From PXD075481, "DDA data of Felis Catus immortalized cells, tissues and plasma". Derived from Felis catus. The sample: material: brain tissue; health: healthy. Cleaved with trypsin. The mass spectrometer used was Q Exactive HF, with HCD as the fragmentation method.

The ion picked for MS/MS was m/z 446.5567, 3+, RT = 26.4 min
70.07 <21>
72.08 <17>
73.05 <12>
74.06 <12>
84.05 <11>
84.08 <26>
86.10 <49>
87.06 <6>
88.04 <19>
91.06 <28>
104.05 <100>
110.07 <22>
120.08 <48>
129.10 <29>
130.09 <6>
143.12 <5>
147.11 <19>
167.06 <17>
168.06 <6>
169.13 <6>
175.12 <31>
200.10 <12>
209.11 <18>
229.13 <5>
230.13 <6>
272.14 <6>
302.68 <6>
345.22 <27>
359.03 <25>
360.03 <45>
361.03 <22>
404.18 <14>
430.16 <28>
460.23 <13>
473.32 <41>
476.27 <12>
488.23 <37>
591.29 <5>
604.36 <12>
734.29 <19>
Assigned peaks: 147.11 = y1 +K, 74.06 = y1++, 473.32 = y4 +GLR, 604.36 = y5 +M, 302.68 = y5++, 488.23 = b4, 734.29 = b6 +MD, 129.10 = y1-H2O, 130.09 = y1-NH3, 460.23 = a4, 84.05 = immonium E-H2O, 84.08 = immonium K-NH3, 86.10 = immonium L/I, 88.04 = immonium D, 104.05 = immonium M
Best hit: MRAEMDMGLRK
Conf.: strong
Calculated mass: 1336.6414 Da
Error: +5.1 ppm
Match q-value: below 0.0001
From protein: hexokinase (HK1, A0ABI7Y7U3)
Location: 630-640
Neutral mass: 1336.648 Da
Order taken from the database: M1-E4, M5-D6, G8-R10